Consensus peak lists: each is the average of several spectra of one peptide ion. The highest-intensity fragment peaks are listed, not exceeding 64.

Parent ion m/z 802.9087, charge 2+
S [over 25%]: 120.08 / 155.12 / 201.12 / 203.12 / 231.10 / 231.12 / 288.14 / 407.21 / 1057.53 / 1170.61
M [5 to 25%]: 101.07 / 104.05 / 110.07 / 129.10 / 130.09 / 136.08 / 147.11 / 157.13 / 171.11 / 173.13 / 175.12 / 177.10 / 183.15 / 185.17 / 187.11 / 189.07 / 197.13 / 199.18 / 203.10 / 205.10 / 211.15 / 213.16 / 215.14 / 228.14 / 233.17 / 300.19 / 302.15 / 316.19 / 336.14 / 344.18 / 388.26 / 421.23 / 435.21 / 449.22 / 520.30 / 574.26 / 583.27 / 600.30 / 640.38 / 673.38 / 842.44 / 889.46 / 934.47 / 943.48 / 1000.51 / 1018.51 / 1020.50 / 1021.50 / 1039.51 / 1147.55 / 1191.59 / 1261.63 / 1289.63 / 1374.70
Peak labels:
y(3): 316.19
y(6): 640.38
y(8): 842.44
y(9): 943.48
y(10): 1000.51
y(11): 1057.53
y(12): 1170.61
y(14): 1374.70
b(2): 231.12
b(3): 288.14
b(4): 435.21
b(13): 1289.63
y(2)-H2O: 201.12
y(11)-H2O: 1039.51
a(2): 203.12
a(4): 407.21
a(13): 1261.63
internal IG: 171.11
internal GF-CO: 177.10
internal PI-CO: 183.15
internal MG: 189.07
internal GF: 205.10
internal PI: 211.15
internal IGG: 228.14
internal MGF: 336.14
internal MGFI: 449.22
Imm-M: 104.05
Imm-F: 120.08
Possible sequences:
1. VMGFIGGTSDRPAPIS	99%
Molecular formula: C70H113N19O22S; Explained intensity: 59%; Cleavages seen: 9 of 15; Protein's organism: Escherichia coli; Residues the ladder does not order: V1-M2, S9-D10, R11-A13, P14-S16

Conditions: The sample was obtained from Escherichia coli. How were the ions fragmented? By HCD.